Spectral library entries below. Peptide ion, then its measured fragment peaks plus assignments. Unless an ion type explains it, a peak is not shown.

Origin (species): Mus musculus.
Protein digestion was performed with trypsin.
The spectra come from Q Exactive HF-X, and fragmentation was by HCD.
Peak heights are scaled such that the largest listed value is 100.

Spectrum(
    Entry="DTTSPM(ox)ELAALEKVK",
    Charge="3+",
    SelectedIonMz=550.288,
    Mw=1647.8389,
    msms=[(129.102, 66, "y1-H2O"), (130.086, 28, "y1-NH3"), (147.113, 44, "y1"), (189.087, 58, "a2"), (199.071, 19, "b2-H2O"), (217.081, 22, "b2"), (246.181, 12, "y2"), (300.119, 13, "b3-H2O"), (374.139, 18, "internal PM(ox)E"), (374.280, 11, "y3"), (503.319, 13, "y4"), (590.851, 40, "y11-CH4SO++"), (616.402, 19, "y5"), (622.850, 100, "y11++"), (666.367, 24, "y12++"), (687.443, 28, "y6"), (758.479, 43, "y7"), (1000.598, 17, "y9")]
)
Confidence: 0.99

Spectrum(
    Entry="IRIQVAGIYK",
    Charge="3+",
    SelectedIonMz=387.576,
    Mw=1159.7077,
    msms=[(84.045, 14, "imm(Q-NH3)"), (84.081, 22, "imm(K-NH3)"), (86.097, 100, "imm(L/I)"), (101.071, 9, "imm(Q)"), (129.102, 35, "y1-H2O"), (130.086, 15, "y1-NH3"), (136.075, 31, "imm(Y)"), (143.118, 8, "internal VA-CO"), (147.113, 28, "y1"), (171.112, 4, "internal VA"), (242.149, 10, "internal IQ"), (253.164, 11, "b2-NH3"), (256.171, 7, "b4++"), (270.191, 9, "b2"), (292.165, 5, "y2-H2O"), (310.175, 42, "y2"), (383.273, 8, "b3"), (480.279, 26, "y4"), (483.342, 6, "a4"), (511.334, 45, "b4"), (551.318, 24, "y5"), (593.370, 5, "b5-NH3"), (610.396, 16, "b5"), (650.384, 4, "y6")]
)
Confidence: 0.99

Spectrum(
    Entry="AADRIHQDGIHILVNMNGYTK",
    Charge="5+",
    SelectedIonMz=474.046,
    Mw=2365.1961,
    msms=[(230.150, 8, "y2-H2O"), (248.160, 28, "y2"), (255.145, 25, "b5-H2O++"), (332.680, 6, "b6++"), (405.538, 15, "b11+++"), (411.222, 7, "y3"), (443.233, 24, "b12+++"), (468.243, 25, "y4"), (480.929, 20, "b13+++"), (482.730, 9, "b9++"), (513.947, 9, "b14+++"), (539.274, 12, "b10++"), (551.966, 11, "b15+++"), (565.261, 29, "y5-NH3"), (582.286, 14, "y5"), (607.804, 100, "b11++"), (664.345, 36, "b6"), (720.888, 21, "b13++"), (770.417, 10, "b14++"), (827.435, 9, "b15++"), (1077.542, 14, "b10")]
)
Confidence: 0.99

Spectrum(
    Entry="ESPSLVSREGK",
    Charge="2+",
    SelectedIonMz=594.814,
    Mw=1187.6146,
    msms=[(84.045, 6, "imm(E-H2O)"), (84.081, 48, "imm(K-NH3)"), (86.097, 10, "imm(L/I)"), (129.102, 100, "y1-H2O"), (130.086, 11, "y1-NH3"), (147.113, 19, "y1"), (186.124, 13, "y2-H2O"), (315.165, 5, "y3-H2O"), (333.175, 6, "y3"), (486.776, 43, "y9++"), (530.288, 7, "y10++"), (576.310, 14, "y5"), (585.807, 10, "precursor-H2O++"), (586.300, 7, "precursor-NH3++"), (675.374, 12, "y6"), (788.458, 7, "y7"), (858.449, 17, "y8-NH3"), (875.486, 7, "y8"), (972.542, 6, "y9")]
)
Confidence: 0.99

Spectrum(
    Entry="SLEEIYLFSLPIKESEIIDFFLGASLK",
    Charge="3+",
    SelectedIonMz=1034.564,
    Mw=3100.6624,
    msms=[(243.133, 15, "internal LE"), (259.092, 37, "internal EE"), (277.155, 12, "internal IY"), (330.166, 37, "b3"), (339.240, 19, "internal PIK"), (347.229, 28, "y3"), (372.178, 25, "internal LEE"), (418.267, 14, "y4"), (441.198, 20, "b4-H2O"), (459.207, 67, "b4"), (475.287, 49, "y5"), (554.281, 21, "b5-H2O"), (572.293, 27, "b5"), (588.380, 29, "y6"), (684.357, 19, "internal PIKESE"), (717.339, 18, "b6-H2O"), (735.442, 18, "y7"), (830.426, 13, "b7-H2O"), (848.439, 21, "b7"), (848.961, 20, "y15++"), (849.457, 24, "y15++ M+1"), (882.515, 55, "y8"), (954.028, 45, "y17++"), (995.502, 16, "b8"), (997.535, 100, "y9"), (1010.568, 16, "y18++"), (1064.541, 12, "b9-H2O"), (1110.617, 81, "y10"), (1127.629, 40, "y20++"), (1184.169, 24, "y21++"), (1184.669, 39, "y21++ M+1"), (1223.716, 34, "y11"), (1265.699, 42, "y22++"), (1266.199, 74, "y22++ M+1"), (1352.754, 16, "y12"), (1386.759, 12, "y24++"), (1439.774, 29, "y13"), (1568.825, 24, "y14"), (1696.930, 13, "y15"), (1878.994, 13, "b16"), (1907.060, 37, "y17")]
)
Confidence: 0.99